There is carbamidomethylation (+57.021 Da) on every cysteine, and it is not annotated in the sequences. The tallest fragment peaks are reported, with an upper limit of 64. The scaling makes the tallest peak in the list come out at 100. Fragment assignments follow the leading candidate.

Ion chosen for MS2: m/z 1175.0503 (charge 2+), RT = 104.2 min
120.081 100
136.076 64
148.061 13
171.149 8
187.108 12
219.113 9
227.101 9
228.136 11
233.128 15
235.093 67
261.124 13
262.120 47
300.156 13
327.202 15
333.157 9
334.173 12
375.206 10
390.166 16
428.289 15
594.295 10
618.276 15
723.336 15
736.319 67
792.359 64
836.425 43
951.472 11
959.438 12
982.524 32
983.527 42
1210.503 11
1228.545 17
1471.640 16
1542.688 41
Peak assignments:
| m/z | ion |
|---|---|
| 120.08 | F immonium |
| 136.08 | Y immonium |
| 148.06 | y1 |
| 187.11 | internal-VS |
| 219.11 | internal-AF |
| 228.14 | internal-NL |
| 233.13 | internal-YP-CO |
| 235.09 | y2 |
| 261.12 | internal-YP |
| 262.12 | internal-FN |
| 327.20 | internal-NLV |
| 333.16 | internal-AFN |
| 334.17 | b3 |
| 375.21 | internal-FNL |
| 390.17 | internal-PYE |
| 594.30 | b5 |
| 618.28 | internal-PYELD |
| 723.34 | b6 |
| 836.43 | b7 |
| 1228.55 | b10 |
| 1471.64 | b12 |
| 1542.69 | b13 |
Proposed sequence: LGYPYELDNYNEAFNLVVSE
Confidence in the match: 90%
Monoisotopic mass: 2348.0849 Da | Precursor mass error: +0.5 ppm | Intensity explained: 67% | Bonds covered: 9 of 19 | Neutral mass: 2348.086 Da

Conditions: The specimen is from Solanum lycopersicum. Proteins were subjected to digestion with trypsin. Analysis was carried out on Q Exactive.